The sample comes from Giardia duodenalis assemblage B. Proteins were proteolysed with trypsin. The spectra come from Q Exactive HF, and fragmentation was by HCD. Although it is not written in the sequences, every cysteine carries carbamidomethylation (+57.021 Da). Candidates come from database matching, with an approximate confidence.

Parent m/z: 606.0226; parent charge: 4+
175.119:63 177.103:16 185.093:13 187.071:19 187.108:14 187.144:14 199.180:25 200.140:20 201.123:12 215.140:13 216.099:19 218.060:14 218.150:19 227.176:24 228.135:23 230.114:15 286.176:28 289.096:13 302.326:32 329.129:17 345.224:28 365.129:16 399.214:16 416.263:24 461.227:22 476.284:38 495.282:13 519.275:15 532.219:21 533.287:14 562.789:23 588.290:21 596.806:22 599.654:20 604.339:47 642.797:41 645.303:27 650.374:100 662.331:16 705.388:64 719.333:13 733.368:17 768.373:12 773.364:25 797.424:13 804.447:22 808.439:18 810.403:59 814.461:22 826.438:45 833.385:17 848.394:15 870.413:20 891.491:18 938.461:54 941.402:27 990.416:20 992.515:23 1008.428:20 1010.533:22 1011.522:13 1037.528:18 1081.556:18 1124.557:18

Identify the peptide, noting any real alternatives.
- KENCIQCGFCSVQCPHAAVR, probability 0.99

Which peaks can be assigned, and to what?
650.374 → y6
175.119 → y1
810.403 → y7
938.461 → y8
642.797 → y11++
345.224 → y3
645.303 → b5
773.364 → b6
416.263 → y4
562.789 → y10++
461.227 → y8-NH3++
532.219 → b4
990.416 → b8
1124.557 → y10
1037.528 → y9
365.129 → CGF internal
519.275 → y9++
Apparently also in the isolation window: GESVRPLSPSVTQSTLR, charge 3, m/z 605.33; its peaks: b2 187.071, y4 476.284, y5 604.339, y6 705.388, b8 826.438, y8 891.491, b10 1010.533